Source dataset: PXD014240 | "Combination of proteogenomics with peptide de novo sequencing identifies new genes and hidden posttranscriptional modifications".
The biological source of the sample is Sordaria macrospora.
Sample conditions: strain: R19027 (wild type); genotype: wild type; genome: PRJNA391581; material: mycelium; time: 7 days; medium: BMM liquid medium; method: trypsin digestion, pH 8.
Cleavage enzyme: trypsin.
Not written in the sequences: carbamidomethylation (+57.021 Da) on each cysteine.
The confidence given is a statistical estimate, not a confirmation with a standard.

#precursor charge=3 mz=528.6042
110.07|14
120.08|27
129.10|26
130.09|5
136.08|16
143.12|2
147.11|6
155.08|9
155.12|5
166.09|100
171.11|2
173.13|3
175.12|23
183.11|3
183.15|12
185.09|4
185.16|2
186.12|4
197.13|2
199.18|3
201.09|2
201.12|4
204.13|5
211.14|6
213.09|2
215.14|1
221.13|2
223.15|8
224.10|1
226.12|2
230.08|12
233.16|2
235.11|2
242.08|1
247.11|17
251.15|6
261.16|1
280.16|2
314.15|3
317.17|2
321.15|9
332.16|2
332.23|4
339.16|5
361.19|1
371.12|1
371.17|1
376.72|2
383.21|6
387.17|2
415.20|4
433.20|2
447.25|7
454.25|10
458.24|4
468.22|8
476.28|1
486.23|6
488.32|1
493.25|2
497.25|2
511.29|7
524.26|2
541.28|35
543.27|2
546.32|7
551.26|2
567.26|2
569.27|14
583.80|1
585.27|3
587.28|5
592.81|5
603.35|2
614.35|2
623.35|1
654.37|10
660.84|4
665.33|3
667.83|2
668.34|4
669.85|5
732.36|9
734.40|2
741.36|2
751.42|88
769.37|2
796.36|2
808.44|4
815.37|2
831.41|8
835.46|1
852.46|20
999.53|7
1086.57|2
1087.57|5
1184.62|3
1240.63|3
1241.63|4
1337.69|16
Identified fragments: y1 (175.12) | y3 (383.21) | y4 (454.25) | y5 (541.28) | y6 (654.37) | y7 (751.42) | y8 (852.46) | y9 (999.53) | y10 (1086.57) | y13 (1337.69) | b2 (247.11) | b6 (585.27) | y7-NH3 (734.40) | y11-NH3^2+ (583.80) | y13-NH3^2+ (660.84) | b2-CH4SO (183.11) | b3-CH4SO (280.16) | b6-H2O (567.26) | b7-CH4SO (668.34) | b8-H2O (815.37) | PG internal (155.08) | LS-CO internal (173.13) | PL-CO internal (183.15) | PS internal (185.09) | LS internal (201.12) | PL internal (211.14) | SF internal (235.11) | PSF-H2O internal (314.15) | PSF internal (332.16) | PGPS internal (339.16) | PSFT internal (433.20) | PGPSF internal (486.23) | PGPSFT internal (587.28) | H immonium (110.07) | F immonium (120.08)
ID: VM[+15.9949]PGPSFTPLSAAHR - 99%
Chemical formula: C70H110N20O20S
Error: -1.2 ppm
Explained intensity: 50%
Bond coverage: 10 of 14
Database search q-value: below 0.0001
Source protein: Signal recognition particle SEC65 subunit (SMACR_07227, A0A8S8ZT22)
Position in protein: 47-61
Observed mass: 1582.791 Da
Order not fixed by the main ion series: V1-M2, P3-P5, A13-H14